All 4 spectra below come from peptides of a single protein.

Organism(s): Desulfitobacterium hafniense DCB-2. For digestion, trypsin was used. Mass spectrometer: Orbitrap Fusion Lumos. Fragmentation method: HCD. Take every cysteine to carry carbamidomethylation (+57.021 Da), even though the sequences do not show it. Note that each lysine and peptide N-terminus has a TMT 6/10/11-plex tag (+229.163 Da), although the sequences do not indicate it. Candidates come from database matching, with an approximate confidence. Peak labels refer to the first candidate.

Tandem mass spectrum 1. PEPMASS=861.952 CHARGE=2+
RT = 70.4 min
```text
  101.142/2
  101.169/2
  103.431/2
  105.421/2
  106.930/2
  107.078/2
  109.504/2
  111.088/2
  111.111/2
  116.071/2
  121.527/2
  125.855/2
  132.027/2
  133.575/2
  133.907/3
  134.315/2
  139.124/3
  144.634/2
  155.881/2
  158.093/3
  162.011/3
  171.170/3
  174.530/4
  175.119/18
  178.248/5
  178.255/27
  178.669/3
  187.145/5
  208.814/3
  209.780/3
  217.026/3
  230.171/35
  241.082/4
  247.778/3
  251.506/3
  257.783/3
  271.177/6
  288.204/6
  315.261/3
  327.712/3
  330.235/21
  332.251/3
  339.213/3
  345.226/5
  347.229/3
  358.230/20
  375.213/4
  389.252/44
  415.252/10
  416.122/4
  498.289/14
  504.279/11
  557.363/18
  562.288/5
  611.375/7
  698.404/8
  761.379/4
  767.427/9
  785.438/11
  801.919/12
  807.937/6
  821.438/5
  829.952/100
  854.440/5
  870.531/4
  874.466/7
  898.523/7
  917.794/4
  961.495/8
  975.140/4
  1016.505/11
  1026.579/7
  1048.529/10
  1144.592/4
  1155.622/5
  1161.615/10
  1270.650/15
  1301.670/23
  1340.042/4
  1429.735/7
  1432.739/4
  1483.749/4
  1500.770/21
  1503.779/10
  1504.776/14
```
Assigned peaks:
175.119  y1 +R
288.204  y2 +I
389.252  y3 +T
504.279  y4 +D
761.379  y6 +QE
874.466  y7 +I
961.495  y8 +S
1048.529  y9 +S
1161.615  y10 +I
358.230  b1 +Q
415.252  b2 +G
562.288  b3 +M[Oxidation]
158.093  y1-NH3
271.177  y2-NH3
1144.592  y10-NH3
1301.670  y12-CH4SO
498.289  b3-CH4SO
611.375  b4-CH4SO
698.404  b5-CH4SO
785.438  b6-CH4SO
898.523  b7-CH4SO
1026.579  b8-CH4SO
1155.622  b9-CH4SO
1270.650  b10-CH4SO
330.235  a1
829.952  p-CH4SO++
230.171  whole tag
Candidate: QGM[Oxidation]ISSIQEDTIR 99%

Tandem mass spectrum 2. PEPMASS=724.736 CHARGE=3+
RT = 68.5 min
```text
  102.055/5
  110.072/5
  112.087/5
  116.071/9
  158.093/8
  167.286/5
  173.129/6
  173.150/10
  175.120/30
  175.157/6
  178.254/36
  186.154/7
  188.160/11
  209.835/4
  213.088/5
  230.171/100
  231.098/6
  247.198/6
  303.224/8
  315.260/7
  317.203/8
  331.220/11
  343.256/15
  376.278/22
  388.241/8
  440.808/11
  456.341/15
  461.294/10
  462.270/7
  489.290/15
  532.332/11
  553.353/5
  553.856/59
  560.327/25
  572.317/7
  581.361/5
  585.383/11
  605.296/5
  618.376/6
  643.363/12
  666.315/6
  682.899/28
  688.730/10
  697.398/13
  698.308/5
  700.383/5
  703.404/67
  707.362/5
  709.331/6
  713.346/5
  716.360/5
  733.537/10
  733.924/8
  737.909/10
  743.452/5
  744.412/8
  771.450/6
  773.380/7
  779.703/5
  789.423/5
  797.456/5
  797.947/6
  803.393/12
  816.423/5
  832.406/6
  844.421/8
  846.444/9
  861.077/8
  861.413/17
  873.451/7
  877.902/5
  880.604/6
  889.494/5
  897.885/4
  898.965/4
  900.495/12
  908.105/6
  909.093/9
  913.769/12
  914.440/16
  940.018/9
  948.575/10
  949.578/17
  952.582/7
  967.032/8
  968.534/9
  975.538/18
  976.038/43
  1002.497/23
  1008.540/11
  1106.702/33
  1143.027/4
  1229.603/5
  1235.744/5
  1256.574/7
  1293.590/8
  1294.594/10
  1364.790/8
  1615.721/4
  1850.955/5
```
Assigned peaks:
376.278  y1 +K
733.537  y2 +K
880.604  y3 +F
440.808  y3++
1106.702  y5 +PE
553.856  y5++
1235.744  y6 +E
618.376  y6++
1364.790  y7 +E
682.899  y7++
331.220  b1 +T
388.241  b2 +G
489.290  b3 +T
560.327  b4 +A
707.362  b5 +M[Oxidation]
898.965  b12++
643.363  b5-CH4SO
744.412  b6-CH4SO
873.451  b7-CH4SO
1002.497  b8-CH4SO
303.224  a1
461.294  a3
532.332  a4
703.404  p-CH4SO+++
102.055  imm. E
230.171  whole tag
Candidate: TGTAM[Oxidation]TEEPEFKK 99%

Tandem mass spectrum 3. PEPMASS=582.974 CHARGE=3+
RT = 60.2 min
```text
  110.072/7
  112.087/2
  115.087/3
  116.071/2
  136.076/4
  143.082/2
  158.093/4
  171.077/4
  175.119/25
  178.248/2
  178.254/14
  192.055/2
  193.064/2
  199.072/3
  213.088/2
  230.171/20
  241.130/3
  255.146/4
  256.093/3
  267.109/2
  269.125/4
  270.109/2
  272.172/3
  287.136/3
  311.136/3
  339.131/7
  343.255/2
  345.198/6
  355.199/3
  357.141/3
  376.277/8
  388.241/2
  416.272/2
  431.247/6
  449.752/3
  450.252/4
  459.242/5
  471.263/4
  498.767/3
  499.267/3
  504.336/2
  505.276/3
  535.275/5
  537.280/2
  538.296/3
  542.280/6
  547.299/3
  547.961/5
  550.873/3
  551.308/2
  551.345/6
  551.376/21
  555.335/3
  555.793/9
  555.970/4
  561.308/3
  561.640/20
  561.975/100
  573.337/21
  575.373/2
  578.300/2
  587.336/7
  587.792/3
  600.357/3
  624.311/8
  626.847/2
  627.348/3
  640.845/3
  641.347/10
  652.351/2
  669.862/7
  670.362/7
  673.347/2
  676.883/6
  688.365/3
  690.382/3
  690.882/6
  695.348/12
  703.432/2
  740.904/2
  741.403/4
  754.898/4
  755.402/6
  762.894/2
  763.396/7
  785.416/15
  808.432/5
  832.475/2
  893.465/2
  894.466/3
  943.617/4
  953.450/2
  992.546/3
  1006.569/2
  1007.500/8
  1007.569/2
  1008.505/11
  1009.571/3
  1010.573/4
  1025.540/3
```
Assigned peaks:
175.119  y1 +R
573.337  y5
688.365  y6 +D
785.416  y7 +P
471.263  y8++ +R
345.198  b1 +D
459.242  b2 +N
587.792  b8++
158.093  y1-NH3
287.136  y2-NH3
1025.540  y9-NH3
542.280  b3-CH4SO
641.347  b4-CH4SO
431.247  a2
561.640  p-CH4SO+++
112.087  imm. R-NH3
230.171  whole tag
Candidate: DNM[Oxidation]VTRPDGLVQ[Deamidated]R 99%

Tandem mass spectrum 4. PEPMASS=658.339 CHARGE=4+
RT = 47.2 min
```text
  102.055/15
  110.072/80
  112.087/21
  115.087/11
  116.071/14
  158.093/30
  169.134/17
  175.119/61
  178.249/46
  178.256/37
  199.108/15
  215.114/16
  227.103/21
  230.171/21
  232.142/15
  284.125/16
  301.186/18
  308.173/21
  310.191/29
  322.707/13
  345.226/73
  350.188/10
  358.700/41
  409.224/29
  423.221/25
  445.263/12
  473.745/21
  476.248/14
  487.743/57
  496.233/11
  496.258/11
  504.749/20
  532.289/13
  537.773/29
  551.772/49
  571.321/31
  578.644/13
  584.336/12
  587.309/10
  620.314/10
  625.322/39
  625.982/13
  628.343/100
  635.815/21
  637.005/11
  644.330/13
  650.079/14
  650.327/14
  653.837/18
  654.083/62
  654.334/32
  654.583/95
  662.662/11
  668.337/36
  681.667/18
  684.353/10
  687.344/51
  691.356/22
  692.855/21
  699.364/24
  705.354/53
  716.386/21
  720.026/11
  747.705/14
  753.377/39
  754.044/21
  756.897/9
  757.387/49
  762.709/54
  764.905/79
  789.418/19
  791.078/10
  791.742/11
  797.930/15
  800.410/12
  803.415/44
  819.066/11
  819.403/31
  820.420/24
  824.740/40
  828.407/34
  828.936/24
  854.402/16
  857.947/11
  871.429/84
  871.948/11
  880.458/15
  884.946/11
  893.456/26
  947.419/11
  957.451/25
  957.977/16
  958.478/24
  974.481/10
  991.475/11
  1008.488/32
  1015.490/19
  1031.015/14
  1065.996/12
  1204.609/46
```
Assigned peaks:
175.119  y1 +R
232.142  y2 +G
345.226  y3 +I
571.321  y5 +PQ[Deamidated]
628.343  y6 +G
757.387  y7 +E
871.429  y8 +N
1008.488  y9 +H
504.749  y9++
1204.609  y11 +PV
764.905  y14++ +PAR
828.936  y15++ +Q
893.456  y16++ +E
957.977  y17++ +E
1015.490  y18++ +D
445.263  b2 +TN
301.186  b3++ +R
716.386  b4 +D
358.700  b4++
423.221  b5++ +E
974.481  b6 +E
487.743  b6++
551.772  b7++ +Q
635.815  b9++ +PA
476.248  b10+++ +R
880.458  b13++ +PVH
587.309  b13+++
625.322  b14+++ +N
668.337  b15+++ +E
687.344  b16+++ +G
762.709  b18+++ +PQ[Deamidated]
800.410  b19+++ +I
158.093  y1-NH3
215.114  y2-NH3
854.402  y8-NH3
496.233  y9-NH3++
820.420  y15-NH3++
884.946  y16-NH3++
584.336  b3-NH3
699.364  b4-NH3
350.188  b4-NH3++
828.407  b5-NH3
957.451  b6-NH3
705.354  b10-NH3++
803.415  b12-NH3++
871.948  b13-NH3++
653.837  p-H2O++++
654.083  p-NH3++++
199.108  PQ[Deamidated]-CO internal
227.103  PQ[Deamidated] internal
284.125  EGP internal
102.055  imm. E
110.072  imm. H
112.087  imm. R-NH3
230.171  whole tag
654.334  p-NH3++++ 13C
654.583  p-NH3++++ 13C2
958.478  y17++ 13C
Candidate: TNRDEEQPARPVHNEGPQ[Deamidated]IGR 98%

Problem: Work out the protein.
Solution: Protein translocase subunit SecA (secA, Q24MT3).

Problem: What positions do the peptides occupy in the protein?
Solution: DNMVTRPDGLVQR (186-198), TGTAMTEEPEFKK (370-382), QGMISSIQEDTIR (760-772), TNRDEEQPARPVHNEGPQIGR (794-814).

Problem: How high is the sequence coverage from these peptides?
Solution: 7% coverage, from 60 of 834 residues.